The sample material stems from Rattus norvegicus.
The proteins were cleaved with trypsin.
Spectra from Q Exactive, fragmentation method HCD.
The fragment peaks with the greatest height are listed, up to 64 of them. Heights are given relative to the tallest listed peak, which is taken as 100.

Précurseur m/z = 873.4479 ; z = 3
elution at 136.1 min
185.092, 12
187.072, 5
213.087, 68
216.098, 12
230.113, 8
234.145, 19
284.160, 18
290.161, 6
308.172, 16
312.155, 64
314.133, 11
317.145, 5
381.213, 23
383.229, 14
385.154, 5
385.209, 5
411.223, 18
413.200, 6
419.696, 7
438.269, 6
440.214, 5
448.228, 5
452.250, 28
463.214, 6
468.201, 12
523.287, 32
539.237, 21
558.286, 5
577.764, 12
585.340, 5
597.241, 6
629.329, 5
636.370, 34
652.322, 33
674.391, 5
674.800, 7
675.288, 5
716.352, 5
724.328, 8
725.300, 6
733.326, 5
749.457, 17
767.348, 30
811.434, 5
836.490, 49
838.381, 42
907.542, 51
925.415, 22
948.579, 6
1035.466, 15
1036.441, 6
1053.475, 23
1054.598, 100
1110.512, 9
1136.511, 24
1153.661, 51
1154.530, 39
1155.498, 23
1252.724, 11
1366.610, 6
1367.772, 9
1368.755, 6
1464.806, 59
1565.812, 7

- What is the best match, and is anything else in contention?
  - GIHC[Carbamidomethyl]AIDASQTPDVVFASILAAFSK	0.99

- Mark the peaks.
  234.145 = y2 +SK, 381.213 = y3 +F, 452.250 = y4 +A, 523.287 = y5 +A, 636.370 = y6 +L, 749.457 = y7 +I, 836.490 = y8 +S, 1054.598 = y10 +FA, 1153.661 = y11 +V, 1252.724 = y12 +V, 1367.772 = y13 +D, 1464.806 = y14 +P, 308.172 = b3 +GIH, 468.201 = b4 +C[Carbamidomethyl], 539.237 = b5 +A, 652.322 = b6 +I, 767.348 = b7 +D, 838.381 = b8 +A, 419.696 = b8++, 925.415 = b9 +S, 463.214 = b9++, 1053.475 = b10 +Q, 1154.530 = b11 +T, 577.764 = b11++, 1366.610 = b13 +PD, 290.161 = b3-H2O, 1035.466 = b10-H2O, 1036.441 = b10-NH3, 1136.511 = b11-H2O, 674.800 = b13-H2O++, 675.288 = b13-NH3++, 724.328 = b14-H2O++, 185.092 = internal-PD-CO, 187.072 = internal-DA, 213.087 = internal-PD, 216.098 = internal-SQ, 230.113 = internal-QT, 312.155 = internal-PDV, 314.133 = internal-TPD, 317.145 = internal-SQT, 411.223 = internal-PDVV, 413.200 = internal-TPDV, 629.329 = internal-PDVVFA

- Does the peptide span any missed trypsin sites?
  It has none.

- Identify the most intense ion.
  The m/z 1054.598 peak is y10, meaning the last 10 residues (FASILAAFSK), charge 1+.

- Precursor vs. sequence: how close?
  Calculation gives m/z 873.4476, hence an error of +0.3 ppm.

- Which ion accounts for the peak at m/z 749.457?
  The signal at m/z 749.457 is annotated y7: the last 7 residues (ILAAFSK), charge 1+.